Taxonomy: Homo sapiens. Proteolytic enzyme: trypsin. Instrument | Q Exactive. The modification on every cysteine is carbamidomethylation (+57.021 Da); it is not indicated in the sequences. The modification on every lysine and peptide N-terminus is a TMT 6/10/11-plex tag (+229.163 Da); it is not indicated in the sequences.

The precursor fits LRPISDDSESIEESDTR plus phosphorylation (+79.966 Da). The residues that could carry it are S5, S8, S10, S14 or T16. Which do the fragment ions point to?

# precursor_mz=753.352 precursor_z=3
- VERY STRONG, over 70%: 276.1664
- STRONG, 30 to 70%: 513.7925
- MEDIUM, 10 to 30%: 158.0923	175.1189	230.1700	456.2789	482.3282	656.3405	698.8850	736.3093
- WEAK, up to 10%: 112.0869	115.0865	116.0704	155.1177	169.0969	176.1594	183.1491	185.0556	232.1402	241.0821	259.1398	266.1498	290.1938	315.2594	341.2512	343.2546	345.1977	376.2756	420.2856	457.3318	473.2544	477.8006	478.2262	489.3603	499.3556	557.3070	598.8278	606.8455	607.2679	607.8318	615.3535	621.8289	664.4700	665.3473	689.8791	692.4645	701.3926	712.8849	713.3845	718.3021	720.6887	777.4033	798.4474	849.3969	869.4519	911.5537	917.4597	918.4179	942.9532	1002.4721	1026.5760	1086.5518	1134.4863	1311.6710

Compatible with b8^2 at 557.3070 and b9^2 at 621.8289: S10. Not compatible: S8. There is a fit between y4 at 478.2262, y5 at 607.2679 and y6 at 736.3093 and S10, and none between y4 at 478.2262, y5 at 607.2679 and y6 at 736.3093 and S14. Judged by b6^2 at 456.2789, b7^2 at 513.7925 and b9^2 at 621.8289, the fit is to S10 and not to S5. The modification sits at S10, so the peptide is LRPISDDSES(ph)IEESDTR.

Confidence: confident, 99%
Fragment matches: 112.0869 -> Imm-R-NH3, 158.0923 -> y1-NH3, 175.1189 -> y1, 230.1700 -> intact tag, 259.1398 -> y2-NH3, 276.1664 -> y2, 290.1938 -> b3-NH3^2, 315.2594 -> a1, 343.2546 -> b1, 456.2789 -> b6^2, 478.2262 -> y4, 482.3282 -> b2-NH3, 499.3556 -> b2, 513.7925 -> b7^2, 557.3070 -> b8^2, 607.2679 -> y5, 621.8289 -> b9^2, 656.3405 -> b10-H3PO4^2, 692.4645 -> b4-NH3, 712.8849 -> b11-H3PO4^2, 713.3845 -> b11-H3PO4^2 isotope, 718.3021 -> y6-H2O, 720.6887 -> p-H3PO4^3, 736.3093 -> y6, 777.4033 -> b12-H3PO4^2, 849.3969 -> y7, 911.5537 -> b6, 918.4179 -> y8-H3PO4, 942.9532 -> b15-H3PO4^2, 1026.5760 -> b7, 1134.4863 -> y10-H3PO4, 1311.6710 -> b10-H3PO4